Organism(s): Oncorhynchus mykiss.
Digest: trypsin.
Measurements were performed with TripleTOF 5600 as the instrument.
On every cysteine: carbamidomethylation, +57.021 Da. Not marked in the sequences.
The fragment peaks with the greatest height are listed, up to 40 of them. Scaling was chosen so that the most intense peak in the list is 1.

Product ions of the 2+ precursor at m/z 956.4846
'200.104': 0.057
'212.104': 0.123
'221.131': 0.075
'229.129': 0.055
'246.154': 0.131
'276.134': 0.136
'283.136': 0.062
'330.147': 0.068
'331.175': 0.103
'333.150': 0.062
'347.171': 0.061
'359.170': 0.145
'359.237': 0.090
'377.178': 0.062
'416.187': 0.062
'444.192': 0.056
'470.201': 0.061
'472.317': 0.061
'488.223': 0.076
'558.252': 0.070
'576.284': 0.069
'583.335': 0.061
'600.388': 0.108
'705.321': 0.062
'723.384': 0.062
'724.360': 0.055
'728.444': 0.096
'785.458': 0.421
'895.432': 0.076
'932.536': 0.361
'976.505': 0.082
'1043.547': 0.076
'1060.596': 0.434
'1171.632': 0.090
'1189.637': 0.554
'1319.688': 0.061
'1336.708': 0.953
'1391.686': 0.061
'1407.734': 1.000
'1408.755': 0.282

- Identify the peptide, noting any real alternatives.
  AGTFQAFEQFGQQLLAR
Match confidence: very strong
Could also be: none found

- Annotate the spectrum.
  246.154 y_2
359.237 y_3
472.317 y_4
600.388 y_5
728.444 y_6
785.458 y_7
932.536 y_8
1060.596 y_9
1189.637 y_10
1336.708 y_11
1407.734 y_12
377.178 b_4
576.284 b_6
229.129 y_2-NH3
1043.547 y_9-NH3
1171.632 y_10-H2O
1319.688 y_11-NH3
212.104 b_3-H2O
359.170 b_4-H2O
488.223 b_5-NH3
200.104 internal-QA
276.134 internal-FQ
347.171 internal-FQA